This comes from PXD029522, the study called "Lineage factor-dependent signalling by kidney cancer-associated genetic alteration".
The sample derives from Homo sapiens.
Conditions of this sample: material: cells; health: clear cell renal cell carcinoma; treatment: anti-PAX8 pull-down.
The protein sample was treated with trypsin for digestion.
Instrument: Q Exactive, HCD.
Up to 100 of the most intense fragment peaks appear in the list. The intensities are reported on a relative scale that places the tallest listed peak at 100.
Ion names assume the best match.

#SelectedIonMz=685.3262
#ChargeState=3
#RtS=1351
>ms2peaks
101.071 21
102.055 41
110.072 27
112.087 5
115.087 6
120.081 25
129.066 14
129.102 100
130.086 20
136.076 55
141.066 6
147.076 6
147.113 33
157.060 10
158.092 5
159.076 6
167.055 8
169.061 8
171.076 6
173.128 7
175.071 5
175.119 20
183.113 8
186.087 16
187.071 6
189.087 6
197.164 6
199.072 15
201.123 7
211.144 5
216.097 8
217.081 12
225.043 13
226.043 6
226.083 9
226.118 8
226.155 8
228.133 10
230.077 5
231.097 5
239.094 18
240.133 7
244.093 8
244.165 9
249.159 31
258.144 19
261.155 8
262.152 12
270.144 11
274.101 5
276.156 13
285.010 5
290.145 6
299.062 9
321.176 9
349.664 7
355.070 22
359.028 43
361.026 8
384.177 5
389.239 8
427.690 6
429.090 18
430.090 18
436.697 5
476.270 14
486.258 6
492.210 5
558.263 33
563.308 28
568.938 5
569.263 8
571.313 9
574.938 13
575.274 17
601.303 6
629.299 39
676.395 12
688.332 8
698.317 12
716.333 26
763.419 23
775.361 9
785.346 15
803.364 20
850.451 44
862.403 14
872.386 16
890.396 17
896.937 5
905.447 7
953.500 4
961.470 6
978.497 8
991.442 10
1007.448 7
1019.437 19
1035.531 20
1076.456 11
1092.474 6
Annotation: 147.113 -> y1 +K; 276.156 -> y2 +E; 389.239 -> y3 +L; 476.270 -> y4 +S; 563.308 -> y5 +S; 763.419 -> y7 +SL; 850.451 -> y8 +S; 1035.531 -> y10 +GQ; 558.263 -> b5; 629.299 -> b6 +A; 716.333 -> b7 +S; 803.364 -> b8 +S; 890.396 -> b9 +S; 1019.437 -> b10 +E; 1076.456 -> b11 +G; 129.102 -> y1-H2O; 130.086 -> y1-NH3; 258.144 -> y2-H2O; 698.317 -> b7-H2O; 349.664 -> b7-H2O++; 785.346 -> b8-H2O; 872.386 -> b9-H2O; 436.697 -> b9-H2O++; 601.303 -> a6; 688.332 -> a7; 862.403 -> a9; 991.442 -> a10; 274.101 -> internal-SEG; 101.071 -> imm Q; 102.055 -> imm E; 112.087 -> imm R-NH3
Proposed sequence: RANSEASSSEGQSSLSSLEK [very high]
Modified residues: none
Molecular formula: C80H136N26O37
Explained intensity: 47%
Backbone bonds with an ion: 14 of 19
Species: Homo sapiens
Neutral mass: 2052.957 Da
Order not shown by the fragments: R1-E5, S14-L15